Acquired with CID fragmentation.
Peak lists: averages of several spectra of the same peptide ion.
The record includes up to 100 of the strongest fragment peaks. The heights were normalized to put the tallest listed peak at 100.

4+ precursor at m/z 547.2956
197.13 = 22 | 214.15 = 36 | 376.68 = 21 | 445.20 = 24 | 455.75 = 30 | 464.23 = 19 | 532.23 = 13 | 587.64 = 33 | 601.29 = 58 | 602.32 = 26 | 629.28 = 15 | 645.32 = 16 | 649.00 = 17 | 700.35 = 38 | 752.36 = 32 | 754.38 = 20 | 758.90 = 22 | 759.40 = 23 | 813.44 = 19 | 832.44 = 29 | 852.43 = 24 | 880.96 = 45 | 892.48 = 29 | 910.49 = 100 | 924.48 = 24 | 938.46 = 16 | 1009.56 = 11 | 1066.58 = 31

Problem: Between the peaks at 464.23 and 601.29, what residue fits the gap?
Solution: A residue mass of 137.06, that of histidine (H), matches the observed gap of 137.06.

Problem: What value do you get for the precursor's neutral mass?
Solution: 2185.153 Da, where the mass equals 4 times (m/z − 1.00728).

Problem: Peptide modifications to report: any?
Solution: No, none.

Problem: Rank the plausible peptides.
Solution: QLPSPFEALHGVPLVHESTK - 0.99

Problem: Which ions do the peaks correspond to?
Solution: 910.49 [y8], 601.29 [y5], 880.96 [y16^2+], 700.35 [y6], 214.15 [a2], 587.64 [y16^3+], 1066.58 [y10], 455.75 [y8^2+], 892.48 [y8-H2O], 832.44 [y15^2+], 602.32 [y11^2+], 924.48 [y17^2+], 445.20 [PFEA internal], 759.40 [y14^2+ isotope], 758.90 [y14^2+], 197.13 [VP internal], 813.44 [y7], 464.23 [y4], 649.00 [y18^3+], 629.28 [PSPFEA internal], 1009.56 [y9]

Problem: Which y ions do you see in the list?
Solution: y4, y5, y6, y7, y8, y9, y10, y11, y14, y15, y16, y17 and y18.

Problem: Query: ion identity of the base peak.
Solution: m/z 910.49 corresponds to y8, i.e. the last 8 residues (PLVHESTK), charge 1+.